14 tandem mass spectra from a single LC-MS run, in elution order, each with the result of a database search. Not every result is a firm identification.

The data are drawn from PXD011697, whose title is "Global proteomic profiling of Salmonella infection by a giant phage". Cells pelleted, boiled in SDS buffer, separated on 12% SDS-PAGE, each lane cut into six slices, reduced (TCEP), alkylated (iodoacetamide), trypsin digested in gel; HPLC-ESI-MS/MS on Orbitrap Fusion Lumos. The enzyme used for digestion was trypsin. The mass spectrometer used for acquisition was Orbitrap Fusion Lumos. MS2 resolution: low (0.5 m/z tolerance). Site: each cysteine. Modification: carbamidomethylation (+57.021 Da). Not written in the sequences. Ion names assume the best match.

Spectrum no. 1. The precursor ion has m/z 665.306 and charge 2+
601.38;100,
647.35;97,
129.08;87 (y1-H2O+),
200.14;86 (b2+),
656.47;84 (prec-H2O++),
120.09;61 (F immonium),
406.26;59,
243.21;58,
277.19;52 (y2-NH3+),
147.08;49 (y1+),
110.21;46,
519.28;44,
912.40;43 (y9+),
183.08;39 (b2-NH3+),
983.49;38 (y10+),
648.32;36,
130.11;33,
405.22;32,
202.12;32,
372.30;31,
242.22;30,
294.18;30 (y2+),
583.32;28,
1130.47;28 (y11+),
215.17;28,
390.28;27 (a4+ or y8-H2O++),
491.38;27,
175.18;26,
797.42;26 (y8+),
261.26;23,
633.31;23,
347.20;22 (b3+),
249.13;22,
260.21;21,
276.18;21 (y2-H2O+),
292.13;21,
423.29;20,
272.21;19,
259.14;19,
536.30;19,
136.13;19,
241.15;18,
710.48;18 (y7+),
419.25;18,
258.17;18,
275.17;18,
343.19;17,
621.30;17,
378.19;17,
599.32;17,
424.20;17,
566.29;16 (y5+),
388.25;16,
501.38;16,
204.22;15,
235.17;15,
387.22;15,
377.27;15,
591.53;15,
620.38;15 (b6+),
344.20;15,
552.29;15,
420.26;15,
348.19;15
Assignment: AQFAN[Deamidated]SGSNSAFK
Estimated confidence: 98%
Could also be: none
Monoisotopic mass: 1328.5997 Da
Share of listed intensity explained: 37%
Bonds covered: 8 of 12

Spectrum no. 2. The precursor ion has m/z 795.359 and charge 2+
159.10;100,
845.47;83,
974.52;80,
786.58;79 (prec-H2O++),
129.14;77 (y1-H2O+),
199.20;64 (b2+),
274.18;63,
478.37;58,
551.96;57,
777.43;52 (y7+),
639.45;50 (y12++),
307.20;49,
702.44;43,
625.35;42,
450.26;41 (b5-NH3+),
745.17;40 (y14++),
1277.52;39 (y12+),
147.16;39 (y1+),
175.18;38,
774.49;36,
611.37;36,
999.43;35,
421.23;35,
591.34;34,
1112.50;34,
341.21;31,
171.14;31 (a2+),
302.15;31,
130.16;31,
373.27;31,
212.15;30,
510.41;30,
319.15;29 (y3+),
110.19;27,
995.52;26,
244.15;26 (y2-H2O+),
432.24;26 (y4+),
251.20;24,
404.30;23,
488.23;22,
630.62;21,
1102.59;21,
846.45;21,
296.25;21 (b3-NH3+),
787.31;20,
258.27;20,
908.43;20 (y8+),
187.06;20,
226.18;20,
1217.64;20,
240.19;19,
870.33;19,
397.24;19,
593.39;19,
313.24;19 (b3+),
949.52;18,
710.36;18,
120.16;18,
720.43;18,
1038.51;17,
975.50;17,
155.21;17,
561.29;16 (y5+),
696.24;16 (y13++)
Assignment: TPNPGNTMSEQ[Deamidated]LGDK
Estimated confidence: 98%
Could also be: none
Monoisotopic mass: 1588.7039 Da
Share of listed intensity explained: 31%
Bonds covered: 9 of 14

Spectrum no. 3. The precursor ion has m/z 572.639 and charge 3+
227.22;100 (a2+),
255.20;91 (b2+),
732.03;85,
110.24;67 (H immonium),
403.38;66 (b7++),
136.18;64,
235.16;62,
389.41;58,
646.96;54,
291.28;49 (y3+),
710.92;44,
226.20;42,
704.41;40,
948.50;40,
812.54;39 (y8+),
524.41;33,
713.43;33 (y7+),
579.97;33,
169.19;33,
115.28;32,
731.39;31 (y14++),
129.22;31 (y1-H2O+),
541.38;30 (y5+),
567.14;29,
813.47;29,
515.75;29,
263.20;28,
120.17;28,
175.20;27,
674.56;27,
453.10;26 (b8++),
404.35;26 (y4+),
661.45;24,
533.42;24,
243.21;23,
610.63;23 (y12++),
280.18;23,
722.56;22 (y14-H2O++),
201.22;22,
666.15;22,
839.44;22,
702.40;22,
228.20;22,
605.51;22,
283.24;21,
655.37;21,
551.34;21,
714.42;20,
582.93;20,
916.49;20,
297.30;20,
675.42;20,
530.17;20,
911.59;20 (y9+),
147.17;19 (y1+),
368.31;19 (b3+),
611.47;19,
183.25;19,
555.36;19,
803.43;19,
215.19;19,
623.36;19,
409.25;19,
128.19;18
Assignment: [Delta:H(2)C(2)]-VELENGHVVTAHISGK
Estimated confidence: 90%
Could also be: none
Monoisotopic mass: 1714.9002 Da
Share of listed intensity explained: 34%
Bonds covered: 10 of 15

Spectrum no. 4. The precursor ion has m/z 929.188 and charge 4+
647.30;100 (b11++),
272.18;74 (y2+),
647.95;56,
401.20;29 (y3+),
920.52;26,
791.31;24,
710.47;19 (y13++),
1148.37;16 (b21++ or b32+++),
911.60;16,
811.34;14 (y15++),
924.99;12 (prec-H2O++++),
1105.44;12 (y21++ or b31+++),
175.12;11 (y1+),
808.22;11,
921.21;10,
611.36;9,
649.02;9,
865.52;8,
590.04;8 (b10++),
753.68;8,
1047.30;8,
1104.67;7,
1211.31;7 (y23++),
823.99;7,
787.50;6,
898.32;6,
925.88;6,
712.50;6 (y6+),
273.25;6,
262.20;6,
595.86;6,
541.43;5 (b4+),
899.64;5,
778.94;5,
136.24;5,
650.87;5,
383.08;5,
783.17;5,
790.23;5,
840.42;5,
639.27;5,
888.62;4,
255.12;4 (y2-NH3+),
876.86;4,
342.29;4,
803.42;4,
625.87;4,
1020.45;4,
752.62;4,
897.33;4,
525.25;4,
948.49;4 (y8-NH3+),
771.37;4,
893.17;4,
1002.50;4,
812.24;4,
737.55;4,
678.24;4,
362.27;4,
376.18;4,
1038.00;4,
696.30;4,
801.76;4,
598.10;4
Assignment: REVRPPAGWEDPNGTNNSDSN[Deamidated]GTPQAPRPVDEPR
Estimated confidence: 70%
Could also be: REVRPPAGWEDPN[Deamidated]GTNNSDSNGTPQAPRPVDEPR (10%); REVRPPAGWEDPNGTNN[Deamidated]SDSNGTPQAPRPVDEPR (5%); another sequence or form (15%)
These differ only in where the modification sits.

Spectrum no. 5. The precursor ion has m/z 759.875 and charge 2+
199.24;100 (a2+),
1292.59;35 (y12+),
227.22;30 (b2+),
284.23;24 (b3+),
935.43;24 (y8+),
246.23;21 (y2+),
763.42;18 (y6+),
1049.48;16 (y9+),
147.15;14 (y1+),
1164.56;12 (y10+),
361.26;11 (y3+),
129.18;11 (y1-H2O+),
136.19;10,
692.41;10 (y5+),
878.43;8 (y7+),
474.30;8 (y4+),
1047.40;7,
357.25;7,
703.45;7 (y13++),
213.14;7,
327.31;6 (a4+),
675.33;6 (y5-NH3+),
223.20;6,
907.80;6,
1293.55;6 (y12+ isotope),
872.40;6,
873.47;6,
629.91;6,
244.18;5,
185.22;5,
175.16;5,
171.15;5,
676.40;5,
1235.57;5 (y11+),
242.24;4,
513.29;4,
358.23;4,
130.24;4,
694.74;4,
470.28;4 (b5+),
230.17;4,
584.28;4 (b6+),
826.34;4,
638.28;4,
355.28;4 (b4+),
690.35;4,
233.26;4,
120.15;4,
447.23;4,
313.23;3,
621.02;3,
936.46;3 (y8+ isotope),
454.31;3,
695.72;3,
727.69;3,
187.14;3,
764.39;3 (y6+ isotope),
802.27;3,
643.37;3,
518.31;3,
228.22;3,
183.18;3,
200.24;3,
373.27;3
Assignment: IIGADNGDAW[Dioxidation]IDVK
Estimated confidence: 45%
Could also be: IIGADNGDAW[Dioxidation]LDVK (45%)
I/L variants: identical fragment masses.

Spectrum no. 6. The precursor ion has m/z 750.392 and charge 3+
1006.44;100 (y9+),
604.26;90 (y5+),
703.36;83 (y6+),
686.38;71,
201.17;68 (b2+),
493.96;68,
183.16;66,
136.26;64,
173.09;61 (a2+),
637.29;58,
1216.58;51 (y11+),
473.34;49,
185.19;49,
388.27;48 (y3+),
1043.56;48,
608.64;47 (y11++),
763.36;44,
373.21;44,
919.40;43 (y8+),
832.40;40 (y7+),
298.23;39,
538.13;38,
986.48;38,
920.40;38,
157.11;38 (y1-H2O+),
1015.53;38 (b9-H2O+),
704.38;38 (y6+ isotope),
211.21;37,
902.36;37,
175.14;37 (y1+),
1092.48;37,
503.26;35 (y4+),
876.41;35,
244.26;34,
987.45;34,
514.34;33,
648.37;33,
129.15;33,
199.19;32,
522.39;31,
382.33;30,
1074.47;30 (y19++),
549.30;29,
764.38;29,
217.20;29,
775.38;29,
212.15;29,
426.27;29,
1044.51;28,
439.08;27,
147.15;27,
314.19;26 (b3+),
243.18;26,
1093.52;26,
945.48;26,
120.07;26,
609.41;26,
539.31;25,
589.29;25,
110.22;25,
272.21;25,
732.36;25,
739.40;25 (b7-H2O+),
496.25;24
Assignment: TVIN[Deamidated]QVTYLPISSEVTDVNR
Estimated confidence: 60%
Could also be: TVINQ[Deamidated]VTYLPISSEVTDVNR (30%)
These differ only in where the modification sits.

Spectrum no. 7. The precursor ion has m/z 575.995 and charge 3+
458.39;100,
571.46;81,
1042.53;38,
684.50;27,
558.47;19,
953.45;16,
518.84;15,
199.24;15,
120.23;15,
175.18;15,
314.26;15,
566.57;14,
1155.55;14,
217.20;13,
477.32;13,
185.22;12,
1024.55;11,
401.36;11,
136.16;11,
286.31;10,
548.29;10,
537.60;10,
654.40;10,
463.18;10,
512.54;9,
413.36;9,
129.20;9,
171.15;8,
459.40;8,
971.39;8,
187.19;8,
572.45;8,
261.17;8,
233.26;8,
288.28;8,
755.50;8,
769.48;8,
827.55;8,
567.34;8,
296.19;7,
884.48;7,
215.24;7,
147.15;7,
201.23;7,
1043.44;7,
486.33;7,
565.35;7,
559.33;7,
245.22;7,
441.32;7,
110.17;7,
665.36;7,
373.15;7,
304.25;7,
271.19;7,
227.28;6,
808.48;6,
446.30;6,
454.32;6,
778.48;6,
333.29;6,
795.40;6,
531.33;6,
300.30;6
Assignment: unknown

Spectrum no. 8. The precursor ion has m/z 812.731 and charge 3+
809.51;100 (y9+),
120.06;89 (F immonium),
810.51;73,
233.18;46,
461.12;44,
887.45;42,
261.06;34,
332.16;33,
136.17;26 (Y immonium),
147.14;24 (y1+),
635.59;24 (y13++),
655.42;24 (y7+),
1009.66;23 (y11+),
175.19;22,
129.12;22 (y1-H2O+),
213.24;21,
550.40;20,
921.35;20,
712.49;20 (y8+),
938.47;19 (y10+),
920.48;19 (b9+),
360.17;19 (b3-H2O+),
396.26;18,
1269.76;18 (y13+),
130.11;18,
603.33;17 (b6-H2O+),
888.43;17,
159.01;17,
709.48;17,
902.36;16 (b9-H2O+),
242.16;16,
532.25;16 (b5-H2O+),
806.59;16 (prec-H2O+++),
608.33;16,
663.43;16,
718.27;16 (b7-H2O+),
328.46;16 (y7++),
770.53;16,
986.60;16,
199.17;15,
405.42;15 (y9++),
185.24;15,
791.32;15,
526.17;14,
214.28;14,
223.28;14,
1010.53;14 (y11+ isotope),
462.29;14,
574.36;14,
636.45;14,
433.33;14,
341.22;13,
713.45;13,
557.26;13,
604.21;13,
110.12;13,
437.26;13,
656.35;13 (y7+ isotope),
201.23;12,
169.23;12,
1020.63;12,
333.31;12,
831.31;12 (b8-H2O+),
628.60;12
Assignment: ETM[Oxidation]DGADLAVFPYAEPGPGGALIK picked at isotope +1
Estimated confidence: 90%
Could also be: none
Monoisotopic mass: 2434.1726 Da
Share of listed intensity explained: 42%
Bonds covered: 8 of 23

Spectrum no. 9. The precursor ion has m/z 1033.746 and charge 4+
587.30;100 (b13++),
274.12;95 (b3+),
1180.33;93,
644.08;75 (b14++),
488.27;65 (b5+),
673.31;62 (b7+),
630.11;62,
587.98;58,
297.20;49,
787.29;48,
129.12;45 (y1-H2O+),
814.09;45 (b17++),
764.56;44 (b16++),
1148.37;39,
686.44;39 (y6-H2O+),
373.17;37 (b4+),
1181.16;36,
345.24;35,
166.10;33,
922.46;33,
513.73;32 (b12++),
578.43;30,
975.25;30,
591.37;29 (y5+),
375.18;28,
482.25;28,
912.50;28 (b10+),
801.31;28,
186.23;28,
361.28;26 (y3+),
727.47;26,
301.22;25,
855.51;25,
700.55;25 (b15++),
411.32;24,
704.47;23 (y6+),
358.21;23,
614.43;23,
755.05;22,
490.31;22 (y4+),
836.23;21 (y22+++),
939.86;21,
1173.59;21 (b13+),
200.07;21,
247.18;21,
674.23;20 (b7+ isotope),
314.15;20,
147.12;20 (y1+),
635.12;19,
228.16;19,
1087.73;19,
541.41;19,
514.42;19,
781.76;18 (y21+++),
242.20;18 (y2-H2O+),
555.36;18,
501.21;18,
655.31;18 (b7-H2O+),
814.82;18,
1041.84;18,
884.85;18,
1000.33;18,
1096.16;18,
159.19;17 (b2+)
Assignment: TGDVDGKPAAGGM[Oxidation]LLQVM[Dioxidation]PAQNAQAEDFDHLAMLTETIK
Estimated confidence: 50%
Could also be: TGDVDGKPAAGGM[Dioxidation]LLQVMPAQNAQAEDFDHLAM[Oxidation]LTETIK (20%); TGDVDGKPAAGGMLLQVM[Dioxidation]PAQNAQAEDFDHLAM[Oxidation]LTETIK (20%)
These differ only in where the modification sits.

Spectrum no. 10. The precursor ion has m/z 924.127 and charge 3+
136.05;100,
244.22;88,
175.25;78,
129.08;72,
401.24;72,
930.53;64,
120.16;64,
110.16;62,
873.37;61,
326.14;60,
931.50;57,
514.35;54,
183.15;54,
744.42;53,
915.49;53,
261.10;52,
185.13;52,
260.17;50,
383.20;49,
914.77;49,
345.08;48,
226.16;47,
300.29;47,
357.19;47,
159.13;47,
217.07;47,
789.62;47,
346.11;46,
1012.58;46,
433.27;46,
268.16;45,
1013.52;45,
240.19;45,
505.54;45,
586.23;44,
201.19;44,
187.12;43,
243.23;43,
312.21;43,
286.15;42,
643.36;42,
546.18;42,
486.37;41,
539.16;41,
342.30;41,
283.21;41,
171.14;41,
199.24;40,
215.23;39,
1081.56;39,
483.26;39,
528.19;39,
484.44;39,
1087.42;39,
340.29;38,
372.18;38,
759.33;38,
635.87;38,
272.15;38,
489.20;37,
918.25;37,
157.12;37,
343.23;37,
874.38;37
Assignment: no reliable match

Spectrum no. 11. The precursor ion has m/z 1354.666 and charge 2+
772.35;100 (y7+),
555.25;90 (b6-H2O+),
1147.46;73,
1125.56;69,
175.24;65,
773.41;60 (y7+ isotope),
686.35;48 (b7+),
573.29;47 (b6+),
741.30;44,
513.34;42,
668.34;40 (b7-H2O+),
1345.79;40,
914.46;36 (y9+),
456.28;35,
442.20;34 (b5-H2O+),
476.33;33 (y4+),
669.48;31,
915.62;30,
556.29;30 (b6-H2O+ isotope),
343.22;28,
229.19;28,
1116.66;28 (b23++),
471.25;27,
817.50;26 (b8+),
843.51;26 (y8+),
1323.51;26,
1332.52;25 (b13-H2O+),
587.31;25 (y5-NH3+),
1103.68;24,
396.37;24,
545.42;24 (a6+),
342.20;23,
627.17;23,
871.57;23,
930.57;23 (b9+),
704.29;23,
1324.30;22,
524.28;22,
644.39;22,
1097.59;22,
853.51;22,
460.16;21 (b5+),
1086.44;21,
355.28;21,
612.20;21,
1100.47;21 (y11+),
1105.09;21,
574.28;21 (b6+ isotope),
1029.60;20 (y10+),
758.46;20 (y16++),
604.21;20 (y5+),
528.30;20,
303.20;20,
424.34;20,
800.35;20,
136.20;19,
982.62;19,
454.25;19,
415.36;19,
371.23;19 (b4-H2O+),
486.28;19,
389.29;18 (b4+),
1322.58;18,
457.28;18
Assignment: TETGALIMIFDSAEGAADAAPAKAEEK picked at isotope +1
Estimated confidence: 99%
Could also be: none
Monoisotopic mass: 2706.3058 Da
Share of listed intensity explained: 44%
Bonds covered: 14 of 26

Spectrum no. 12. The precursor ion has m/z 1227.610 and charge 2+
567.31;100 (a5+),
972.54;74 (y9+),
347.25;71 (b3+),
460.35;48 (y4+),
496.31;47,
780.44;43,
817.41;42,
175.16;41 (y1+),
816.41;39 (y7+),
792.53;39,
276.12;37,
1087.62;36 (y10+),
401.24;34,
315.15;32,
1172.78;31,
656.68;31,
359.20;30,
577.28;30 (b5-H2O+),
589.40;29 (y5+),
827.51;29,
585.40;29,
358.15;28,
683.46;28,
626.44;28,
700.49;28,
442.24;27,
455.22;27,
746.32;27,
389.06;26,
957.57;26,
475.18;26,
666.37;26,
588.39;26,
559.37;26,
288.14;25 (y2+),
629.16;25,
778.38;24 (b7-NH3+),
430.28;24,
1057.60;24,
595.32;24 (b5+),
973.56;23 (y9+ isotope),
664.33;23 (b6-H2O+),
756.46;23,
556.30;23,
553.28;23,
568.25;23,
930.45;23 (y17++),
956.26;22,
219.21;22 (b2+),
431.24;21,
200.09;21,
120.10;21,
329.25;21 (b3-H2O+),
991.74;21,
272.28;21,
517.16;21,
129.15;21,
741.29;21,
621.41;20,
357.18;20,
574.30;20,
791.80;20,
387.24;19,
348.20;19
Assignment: FAQFTSLQSDLEN[Deamidated]GVNLEATIR
Estimated confidence: 90%
Could also be: FAQFTSLQSDLENGVN[Deamidated]LEATIR (5%)
These differ only in where the modification sits.
Monoisotopic mass: 2453.2074 Da
Share of listed intensity explained: 34%
Bonds covered: 10 of 21

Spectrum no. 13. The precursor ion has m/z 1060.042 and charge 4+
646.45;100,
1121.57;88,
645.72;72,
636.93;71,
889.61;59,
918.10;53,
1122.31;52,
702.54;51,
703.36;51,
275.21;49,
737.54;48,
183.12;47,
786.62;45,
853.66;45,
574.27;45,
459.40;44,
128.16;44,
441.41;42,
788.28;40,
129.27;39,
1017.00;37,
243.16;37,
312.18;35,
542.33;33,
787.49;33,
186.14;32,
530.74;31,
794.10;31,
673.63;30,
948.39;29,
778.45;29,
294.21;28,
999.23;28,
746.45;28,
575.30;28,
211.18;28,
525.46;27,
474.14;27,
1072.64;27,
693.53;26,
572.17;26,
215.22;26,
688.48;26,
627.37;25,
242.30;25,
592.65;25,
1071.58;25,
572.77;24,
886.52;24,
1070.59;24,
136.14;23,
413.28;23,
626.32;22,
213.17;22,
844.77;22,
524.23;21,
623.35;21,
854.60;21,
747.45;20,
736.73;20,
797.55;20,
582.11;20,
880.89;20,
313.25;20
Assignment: no peptide assigned

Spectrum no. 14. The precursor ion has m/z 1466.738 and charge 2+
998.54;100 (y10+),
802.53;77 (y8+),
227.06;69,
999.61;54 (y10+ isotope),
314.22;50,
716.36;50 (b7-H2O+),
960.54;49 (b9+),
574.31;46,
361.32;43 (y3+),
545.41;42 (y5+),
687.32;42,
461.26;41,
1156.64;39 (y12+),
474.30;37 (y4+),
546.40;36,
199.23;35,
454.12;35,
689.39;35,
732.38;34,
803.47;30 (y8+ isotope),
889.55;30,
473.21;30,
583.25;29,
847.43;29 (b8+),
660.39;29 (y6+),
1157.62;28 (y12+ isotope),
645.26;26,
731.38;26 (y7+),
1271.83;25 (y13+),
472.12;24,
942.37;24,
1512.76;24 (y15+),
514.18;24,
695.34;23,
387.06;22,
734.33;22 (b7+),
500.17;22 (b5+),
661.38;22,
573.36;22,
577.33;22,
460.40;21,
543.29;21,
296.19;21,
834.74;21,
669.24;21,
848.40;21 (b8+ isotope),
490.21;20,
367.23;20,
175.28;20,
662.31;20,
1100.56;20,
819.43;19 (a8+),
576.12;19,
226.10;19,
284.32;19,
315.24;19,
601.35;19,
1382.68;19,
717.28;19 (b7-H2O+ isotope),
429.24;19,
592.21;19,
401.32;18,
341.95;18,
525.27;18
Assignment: DSAPESFILSDAWLQDGTPVAADALTLK picked at isotope +1
Estimated confidence: 99%
Could also be: none
Monoisotopic mass: 2930.4549 Da
Share of listed intensity explained: 41%
Bonds covered: 14 of 27